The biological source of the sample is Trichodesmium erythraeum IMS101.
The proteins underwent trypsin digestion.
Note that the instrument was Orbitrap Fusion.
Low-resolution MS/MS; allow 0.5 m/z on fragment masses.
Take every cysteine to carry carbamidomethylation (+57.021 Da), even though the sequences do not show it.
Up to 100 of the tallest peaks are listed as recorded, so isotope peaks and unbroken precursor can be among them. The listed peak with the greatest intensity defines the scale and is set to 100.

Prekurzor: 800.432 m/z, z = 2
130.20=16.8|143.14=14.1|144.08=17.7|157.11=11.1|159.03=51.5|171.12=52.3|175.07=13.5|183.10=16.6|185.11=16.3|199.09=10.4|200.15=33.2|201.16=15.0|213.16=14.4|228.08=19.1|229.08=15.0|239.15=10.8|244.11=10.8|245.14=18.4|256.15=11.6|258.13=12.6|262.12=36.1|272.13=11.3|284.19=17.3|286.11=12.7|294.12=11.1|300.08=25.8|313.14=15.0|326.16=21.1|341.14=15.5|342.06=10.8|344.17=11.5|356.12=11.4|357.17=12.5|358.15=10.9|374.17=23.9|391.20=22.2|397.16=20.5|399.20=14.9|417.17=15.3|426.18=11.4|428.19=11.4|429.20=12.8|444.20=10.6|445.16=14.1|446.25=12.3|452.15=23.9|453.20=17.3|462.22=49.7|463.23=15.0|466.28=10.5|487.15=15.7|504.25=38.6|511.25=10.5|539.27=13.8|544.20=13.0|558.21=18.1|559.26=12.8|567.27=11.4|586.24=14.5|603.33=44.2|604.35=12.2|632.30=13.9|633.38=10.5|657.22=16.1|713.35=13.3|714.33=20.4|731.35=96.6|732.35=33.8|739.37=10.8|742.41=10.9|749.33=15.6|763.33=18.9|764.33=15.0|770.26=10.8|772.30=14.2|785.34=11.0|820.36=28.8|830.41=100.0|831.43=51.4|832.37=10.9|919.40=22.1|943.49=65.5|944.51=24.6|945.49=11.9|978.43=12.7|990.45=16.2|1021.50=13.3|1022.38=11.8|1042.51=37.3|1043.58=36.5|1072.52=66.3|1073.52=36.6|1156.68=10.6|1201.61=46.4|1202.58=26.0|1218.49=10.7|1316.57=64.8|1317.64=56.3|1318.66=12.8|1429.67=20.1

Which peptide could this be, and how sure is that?
VAIDEELVQVLESR
P(correct): 0.99

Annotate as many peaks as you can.
175.07 (y1) | 262.12 (y2) | 391.20 (y3) | 504.25 (y4) | 603.33 (y5) | 731.35 (y6) | 830.41 (y7) | 943.49 (y8) | 1072.52 (y9) | 1201.61 (y10) | 1316.57 (y11) | 1429.67 (y12) | 171.12 (b2) | 284.19 (b3) | 399.20 (b4) | 657.22 (b6) | 770.26 (b7) | 157.11 (y1-H2O) | 244.11 (y2-H2O) | 374.17 (y3-NH3) | 586.24 (y5-NH3) | 713.35 (y6-H2O) | 714.33 (y6-NH3) | 143.14 (a2) | 256.15 (a3) | 604.35 (y5 iso1) | 732.35 (y6 iso1) | 831.43 (y7 iso1) | 944.51 (y8 iso1) | 1073.52 (y9 iso1) | 1202.58 (y10 iso1) | 1317.64 (y11 iso1)

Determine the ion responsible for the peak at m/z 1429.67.
Assignment for m/z 1429.67: y12, i.e. the last 12 residues (IDEELVQVLESR), charge 1+.

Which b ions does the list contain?
b2, b3, b4, b6 and b7.

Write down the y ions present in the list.
y1, y2, y3, y4, y5, y6, y7, y8, y9, y10, y11 and y12.

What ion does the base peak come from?
m/z 830.41 is assigned as y7, that is, the last 7 residues (VQVLESR), charge 1+.